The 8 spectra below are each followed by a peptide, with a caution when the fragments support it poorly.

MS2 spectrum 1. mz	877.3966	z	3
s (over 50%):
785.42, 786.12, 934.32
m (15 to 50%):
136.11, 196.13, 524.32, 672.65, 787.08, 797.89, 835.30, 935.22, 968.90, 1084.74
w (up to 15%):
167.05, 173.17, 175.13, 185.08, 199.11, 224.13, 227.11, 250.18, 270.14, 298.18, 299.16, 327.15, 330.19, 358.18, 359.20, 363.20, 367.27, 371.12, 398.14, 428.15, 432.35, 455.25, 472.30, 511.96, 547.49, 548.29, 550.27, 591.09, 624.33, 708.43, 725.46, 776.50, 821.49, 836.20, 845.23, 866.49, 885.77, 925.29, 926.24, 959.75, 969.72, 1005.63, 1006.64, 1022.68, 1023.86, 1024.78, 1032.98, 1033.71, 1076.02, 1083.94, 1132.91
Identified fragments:
136.11  imm. Y
175.13  y1+
359.20  y3+
363.20  y6++
371.12  b4-H3PO4+
511.96  y9++
524.32  y14+++
547.49  y10++
591.09  y11++
672.65  y12++
708.43  y6-NH3+
725.46  y6+
776.50  y14-H2O++
785.42  y14++
821.49  y7-NH3+
835.30  y15++
885.77  y16++
934.32  y17++
968.90  y18-H3PO4++
1005.63  y9-NH3+
1006.64  y9-NH3+ iso1
1022.68  y9+
Rank 1: TS(+79.97)PCQS(+79.97)PTVPEYSAPSLPIRPSR (prob. 75%); or T(+79.97)SPCQS(+79.97)PTVPEYSAPSLPIRPSR (prob. 20%)

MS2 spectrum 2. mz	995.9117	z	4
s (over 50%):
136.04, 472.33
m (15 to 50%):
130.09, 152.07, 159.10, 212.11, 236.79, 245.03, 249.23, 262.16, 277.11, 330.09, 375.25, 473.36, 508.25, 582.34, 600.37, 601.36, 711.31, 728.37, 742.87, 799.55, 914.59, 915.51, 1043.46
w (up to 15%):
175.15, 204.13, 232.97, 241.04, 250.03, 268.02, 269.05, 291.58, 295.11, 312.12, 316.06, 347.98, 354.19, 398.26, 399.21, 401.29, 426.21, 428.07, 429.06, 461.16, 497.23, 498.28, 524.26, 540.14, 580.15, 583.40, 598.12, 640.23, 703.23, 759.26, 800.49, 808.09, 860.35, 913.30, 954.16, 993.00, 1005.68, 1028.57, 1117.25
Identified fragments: none made
Rank 1: no peptide assigned

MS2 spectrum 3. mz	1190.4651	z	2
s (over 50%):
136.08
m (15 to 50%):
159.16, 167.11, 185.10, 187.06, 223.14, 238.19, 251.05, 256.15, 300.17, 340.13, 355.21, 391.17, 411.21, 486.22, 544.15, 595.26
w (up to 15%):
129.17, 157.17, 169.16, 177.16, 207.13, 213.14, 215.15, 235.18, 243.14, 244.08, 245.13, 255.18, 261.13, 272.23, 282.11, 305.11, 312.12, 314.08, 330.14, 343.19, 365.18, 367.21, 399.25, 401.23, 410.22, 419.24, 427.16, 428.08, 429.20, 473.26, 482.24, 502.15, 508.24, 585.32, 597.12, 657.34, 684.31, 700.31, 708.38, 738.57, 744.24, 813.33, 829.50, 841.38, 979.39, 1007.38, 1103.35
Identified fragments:
136.08  imm. Y
159.16  a2+
169.16  b2-H2O+
177.16  y2+
187.06  b2+
272.23  a3+
282.11  b3-H2O+
300.17  b3+
340.13  y3+
401.23  a4+
411.21  y4+ or b4-H2O+
429.20  b4+
486.22  b5+
585.32  b6+
595.26  y6+
700.31  b7+
829.50  b8+
1103.35  y10-H2O+
Rank 1: SVIEGVDEDSDLS(+79.97)DDEPSAYSA (prob. 75%); or SVIEGVDEDS(+79.97)DLSDDEPSAYSA (prob. 15%); or SVIEGVDEDSDLSDDEPS(+79.97)AYSA (prob. 5%)

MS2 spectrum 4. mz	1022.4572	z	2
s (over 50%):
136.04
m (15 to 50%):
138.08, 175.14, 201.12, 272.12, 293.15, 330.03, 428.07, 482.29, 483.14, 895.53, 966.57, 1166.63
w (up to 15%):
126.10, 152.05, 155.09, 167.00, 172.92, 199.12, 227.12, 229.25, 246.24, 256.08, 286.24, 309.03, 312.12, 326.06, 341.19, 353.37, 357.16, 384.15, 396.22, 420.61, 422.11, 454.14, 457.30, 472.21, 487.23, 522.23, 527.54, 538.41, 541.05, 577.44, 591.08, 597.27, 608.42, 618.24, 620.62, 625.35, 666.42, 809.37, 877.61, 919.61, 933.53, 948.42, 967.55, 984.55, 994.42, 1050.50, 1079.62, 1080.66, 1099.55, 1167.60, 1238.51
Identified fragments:
175.14  y1+
201.12  a2+
272.12  y2+
312.12  b3-H2O+
330.03  b3+
482.29  y4+
608.42  y6-H3PO4+
895.53  y9-H3PO4+
966.57  y10-H3PO4+
967.55  y10-H3PO4+ iso1
1079.62  y11-H3PO4+
1080.66  y11-H3PO4+ iso1
1166.63  y12-H3PO4+
1167.60  y12-H3PO4+ iso1
Rank 1: DLTDS(+79.97)PASLASSLGS(+79.97)PLPR (prob. 85%); or something else (prob. 15%)

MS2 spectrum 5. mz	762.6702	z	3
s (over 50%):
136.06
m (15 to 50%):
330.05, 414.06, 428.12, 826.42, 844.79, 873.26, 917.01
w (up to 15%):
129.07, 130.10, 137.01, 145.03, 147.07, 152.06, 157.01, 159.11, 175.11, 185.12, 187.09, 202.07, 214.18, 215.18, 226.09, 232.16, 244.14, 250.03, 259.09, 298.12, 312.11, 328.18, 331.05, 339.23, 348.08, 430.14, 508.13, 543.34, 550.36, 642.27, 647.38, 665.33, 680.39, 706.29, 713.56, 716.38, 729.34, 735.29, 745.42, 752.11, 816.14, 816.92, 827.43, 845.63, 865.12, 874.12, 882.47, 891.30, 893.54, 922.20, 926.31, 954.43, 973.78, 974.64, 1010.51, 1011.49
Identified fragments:
145.03  b2+
175.11  y1+
202.07  b3+
214.18  y2-H2O+
232.16  y2+
259.09  b4+
328.18  b5-H2O+
430.14  y4-H3PO4+
543.34  y5-H3PO4+ or y14+++
729.34  y7-H3PO4+
826.42  y8-H3PO4+
865.12  y17-H3PO4++
893.54  y18-H3PO4++
922.20  y19-H3PO4++
954.43  b21-H2O++
1010.51  y10-H3PO4+
1011.49  y9+ or b13+
Rank 1: SGGGSGGGAARPVS(+79.97)PSPSVLS(+79.97)EGR (prob. 55%); or SGGGSGGGAARPVSPS(+79.97)PSVLS(+79.97)EGR (prob. 25%); or SGGGSGGGAARPVS(+79.97)PS(+79.97)PSVLSEGR (prob. 5%)

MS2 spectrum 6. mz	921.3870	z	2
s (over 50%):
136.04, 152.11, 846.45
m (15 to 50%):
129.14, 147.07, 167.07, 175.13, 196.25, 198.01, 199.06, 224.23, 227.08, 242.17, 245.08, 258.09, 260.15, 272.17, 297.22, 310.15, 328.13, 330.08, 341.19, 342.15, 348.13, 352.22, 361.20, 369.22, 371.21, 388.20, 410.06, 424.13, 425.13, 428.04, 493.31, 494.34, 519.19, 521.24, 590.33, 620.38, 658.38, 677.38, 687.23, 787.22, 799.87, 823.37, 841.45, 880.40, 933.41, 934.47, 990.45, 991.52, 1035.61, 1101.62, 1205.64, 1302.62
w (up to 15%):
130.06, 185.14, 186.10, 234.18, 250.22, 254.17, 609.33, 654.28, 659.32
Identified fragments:
129.14  y1-H2O+
147.07  y1+
227.08  b2-H2O+
242.17  y2-H2O+
245.08  b2+
260.15  y2+
371.21  y3-NH3+
388.20  y3+
519.19  y4+
620.38  y5+
846.45  y7+
933.41  y8+
990.45  y9+
991.52  y9+ iso1
1205.64  y11+
1302.62  y12+
Rank 1: EDAGS(+79.97)PSQGSPETMQLK (prob. 99%)

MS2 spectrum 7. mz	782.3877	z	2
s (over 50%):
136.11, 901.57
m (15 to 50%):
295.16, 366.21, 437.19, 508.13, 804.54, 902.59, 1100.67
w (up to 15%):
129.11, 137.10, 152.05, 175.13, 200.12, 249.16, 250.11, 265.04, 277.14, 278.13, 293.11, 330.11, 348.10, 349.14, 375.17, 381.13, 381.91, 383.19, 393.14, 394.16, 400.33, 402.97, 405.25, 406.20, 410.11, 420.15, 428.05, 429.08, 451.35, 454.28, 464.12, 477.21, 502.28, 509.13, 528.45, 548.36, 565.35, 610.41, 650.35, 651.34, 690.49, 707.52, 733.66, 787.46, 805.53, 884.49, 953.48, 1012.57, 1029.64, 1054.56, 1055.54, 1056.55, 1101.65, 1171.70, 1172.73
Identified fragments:
175.13  y1+
265.04  b2+
295.16  b3-H3PO4+
366.21  b4-H3PO4+
375.17  b3-H2O+
383.19  y4-NH3+
393.14  b3+
394.16  b3+ iso1
400.33  y4+
402.97  y8++
437.19  b5-H3PO4+
451.35  y9++
464.12  b4+
565.35  b6-H3PO4+
610.41  y6+
707.52  y7+
787.46  y8-NH3+
804.54  y8+
805.53  y8+ iso1
884.49  y9-NH3+
901.57  y9+
902.59  y9+ iso1
953.48  b10-H3PO4+
1012.57  y10-NH3+
1029.64  y10+
1100.67  y11+
1101.65  y11+ iso1
1171.70  y12+
1172.73  y12+ iso1
Rank 1: S(+79.97)PQAAQPPPPLPGAR (prob. 99%)

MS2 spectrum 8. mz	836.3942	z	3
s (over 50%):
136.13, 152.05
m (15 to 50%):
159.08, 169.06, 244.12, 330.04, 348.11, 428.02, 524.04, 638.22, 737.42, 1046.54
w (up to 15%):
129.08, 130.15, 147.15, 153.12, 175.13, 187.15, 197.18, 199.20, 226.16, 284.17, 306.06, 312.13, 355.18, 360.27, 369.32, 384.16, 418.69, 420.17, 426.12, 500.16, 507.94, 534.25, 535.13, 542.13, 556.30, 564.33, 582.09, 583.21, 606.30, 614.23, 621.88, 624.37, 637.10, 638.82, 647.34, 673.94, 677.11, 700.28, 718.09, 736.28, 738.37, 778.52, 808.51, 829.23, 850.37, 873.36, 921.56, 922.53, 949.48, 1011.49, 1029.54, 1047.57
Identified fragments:
129.08  a1+
175.13  y1+
226.16  a2+
355.18  b3+
369.32  b7++
418.69  b8++
534.25  y4+
564.33  y9++
606.30  b6-H2O+
624.37  b6+
647.34  y5+
737.42  b7+
738.37  b7+ iso1
808.51  a8+
873.36  y7+
921.56  a9+
949.48  b9+
1029.54  y9-H3PO4+
Rank 1: RPTPATLVLTSDQSS(+79.97)PEIDEDR (prob. 40%); or RPTPATLVLTS(+79.97)DQSSPEIDEDR (prob. 30%); or RPTPATLVLT(+79.97)SDQSSPEIDEDR (prob. 20%); or RPTPATLVLTSDQS(+79.97)SPEIDEDR (prob. 5%)

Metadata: The sample analysed here came from Mus musculus. Instrument = Orbitrap Fusion Lumos. Low-resolution MS/MS; allow 0.5 m/z on fragment masses.